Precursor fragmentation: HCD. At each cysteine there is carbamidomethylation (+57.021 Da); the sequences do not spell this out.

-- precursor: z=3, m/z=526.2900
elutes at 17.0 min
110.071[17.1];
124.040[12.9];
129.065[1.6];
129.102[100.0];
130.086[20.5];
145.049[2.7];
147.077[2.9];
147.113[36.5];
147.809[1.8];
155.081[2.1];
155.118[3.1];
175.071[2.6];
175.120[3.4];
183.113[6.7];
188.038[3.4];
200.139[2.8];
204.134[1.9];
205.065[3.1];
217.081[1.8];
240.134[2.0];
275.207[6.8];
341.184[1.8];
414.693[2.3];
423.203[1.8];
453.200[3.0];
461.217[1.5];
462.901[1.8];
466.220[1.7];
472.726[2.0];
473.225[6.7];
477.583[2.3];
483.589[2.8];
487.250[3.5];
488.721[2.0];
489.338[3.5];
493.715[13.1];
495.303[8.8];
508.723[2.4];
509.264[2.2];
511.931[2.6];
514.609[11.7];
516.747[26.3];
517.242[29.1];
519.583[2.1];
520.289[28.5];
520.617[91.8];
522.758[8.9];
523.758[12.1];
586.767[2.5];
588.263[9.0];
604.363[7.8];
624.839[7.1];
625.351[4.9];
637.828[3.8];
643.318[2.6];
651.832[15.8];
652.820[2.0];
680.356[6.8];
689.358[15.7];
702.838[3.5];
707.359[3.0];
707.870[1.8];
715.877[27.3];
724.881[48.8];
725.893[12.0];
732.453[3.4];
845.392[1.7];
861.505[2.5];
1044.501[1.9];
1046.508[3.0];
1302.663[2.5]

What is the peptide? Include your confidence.
KAESGDKEKDTLKK (99%)

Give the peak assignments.
129.102: y_1-H2O
130.086: y_1-NH3
147.113: y_1
183.113: b_2-NH3
200.139: b_2
217.081: ES internal
275.207: y_2
414.693: b_8-NH3²⁺
423.203: b_8²⁺
483.589: y_13³⁺
487.250: b_9²⁺
489.338: y_4
495.303: y_8²⁺
520.289: p-H2O³⁺
520.617: p-NH3³⁺
586.767: b_11-NH3²⁺
588.263: b_6
604.363: y_5
624.839: y_11²⁺
643.318: b_12-NH3²⁺
651.832: b_12²⁺
680.356: y_12-H2O²⁺
689.358: y_12²⁺
707.359: b_13-NH3²⁺
715.877: b_13²⁺
724.881: y_13²⁺
732.453: y_6
845.392: b_8
861.505: y_7
1302.663: b_12